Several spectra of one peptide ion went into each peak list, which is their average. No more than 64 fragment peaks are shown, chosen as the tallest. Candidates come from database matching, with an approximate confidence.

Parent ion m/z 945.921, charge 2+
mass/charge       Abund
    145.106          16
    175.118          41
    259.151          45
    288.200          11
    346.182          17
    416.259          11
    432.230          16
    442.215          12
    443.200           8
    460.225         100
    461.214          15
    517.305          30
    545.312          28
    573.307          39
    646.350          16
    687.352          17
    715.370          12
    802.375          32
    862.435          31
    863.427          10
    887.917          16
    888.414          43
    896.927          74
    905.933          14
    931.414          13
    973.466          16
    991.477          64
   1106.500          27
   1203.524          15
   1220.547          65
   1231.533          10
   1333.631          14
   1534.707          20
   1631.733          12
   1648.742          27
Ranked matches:
#1 [+144.1021]-NSNINDEFS[+79.9663]ETQLR [98%]
Molecular formula: C72[13C]3H120N22[15N]O32P; Theoretical neutral mass: 1889.8278 Da; Stretches of unproven order: F8-S9
Annotated peaks:
- 145.11: tag ion
- 175.12: y1
- 259.15: b1
- 288.20: y2
- 346.18: b2
- 416.26: y3
- 432.23: a3
- 442.22: b3-H2O
- 443.20: b3-NH3
- 460.23: b3
- 517.31: y4
- 545.31: a4
- 573.31: b4
- 646.35: y5
- 687.35: b5
- 715.37: y6-H3PO4
- 802.38: b6
- 862.44: y7-H3PO4
- 863.43: y7-H3PO4 M+1
- 896.93: precursor-H3PO4++
- 931.41: b7
- 991.48: y8-H3PO4
- 1106.50: y9-H3PO4
- 1220.55: y10-H3PO4
- 1333.63: y11-H3PO4
- 1534.71: y13-H3PO4

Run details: This sample is of Plasmodium falciparum origin. Fragmentation = HCD.